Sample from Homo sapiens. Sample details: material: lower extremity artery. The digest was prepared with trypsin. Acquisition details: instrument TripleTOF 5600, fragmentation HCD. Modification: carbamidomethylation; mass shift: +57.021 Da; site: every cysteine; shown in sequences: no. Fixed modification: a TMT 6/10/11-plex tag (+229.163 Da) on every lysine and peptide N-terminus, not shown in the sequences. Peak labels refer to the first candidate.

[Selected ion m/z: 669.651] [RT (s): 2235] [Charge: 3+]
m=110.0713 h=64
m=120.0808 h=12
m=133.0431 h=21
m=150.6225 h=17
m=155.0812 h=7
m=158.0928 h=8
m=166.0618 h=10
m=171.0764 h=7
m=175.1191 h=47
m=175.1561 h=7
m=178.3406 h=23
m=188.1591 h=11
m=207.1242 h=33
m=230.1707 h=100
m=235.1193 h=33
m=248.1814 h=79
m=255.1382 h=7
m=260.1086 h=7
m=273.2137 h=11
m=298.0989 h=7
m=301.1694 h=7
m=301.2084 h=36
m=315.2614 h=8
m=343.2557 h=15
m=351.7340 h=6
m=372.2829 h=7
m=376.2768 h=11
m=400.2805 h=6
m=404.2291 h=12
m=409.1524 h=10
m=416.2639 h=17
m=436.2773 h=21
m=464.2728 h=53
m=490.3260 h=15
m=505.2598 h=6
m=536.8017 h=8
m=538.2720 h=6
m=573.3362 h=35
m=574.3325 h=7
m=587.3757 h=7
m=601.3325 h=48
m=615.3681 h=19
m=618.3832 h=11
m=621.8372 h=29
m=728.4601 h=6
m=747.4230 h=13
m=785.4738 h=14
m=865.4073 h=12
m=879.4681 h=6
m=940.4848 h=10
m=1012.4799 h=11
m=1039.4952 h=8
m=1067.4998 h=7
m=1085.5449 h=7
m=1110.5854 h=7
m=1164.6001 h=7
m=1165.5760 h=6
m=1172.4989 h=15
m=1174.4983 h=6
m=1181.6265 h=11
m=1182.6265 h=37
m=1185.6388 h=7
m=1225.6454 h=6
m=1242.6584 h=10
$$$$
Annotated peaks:
m/z 230.1707: tag ion
m/z 110.0713: immonium H
m/z 464.2728: b2
m/z 601.3325: b3
m/z 175.1191: y1
m/z 301.2084: b1
m/z 573.3362: a3
m/z 133.0431: immonium C(cam)
m/z 436.2773: a2
m/z 1172.4989: y9
m/z 865.4073: y7
m/z 120.0808: immonium F
m/z 273.2137: a1
m/z 1012.4799: y8
m/z 158.0928: y1-NH3
m/z 301.1694: b3^2
m/z 505.2598: y4
Rank 1: AYHPHCFTCVVCAR, very strong
PTMs: only the fixed ones | Theoretical neutral mass: 2005.9276 Da | Taxon: Homo sapiens | Observed mass: 2005.931 Da | Residues whose order the peaks leave open: P4-H5, T8-V10, V11-A13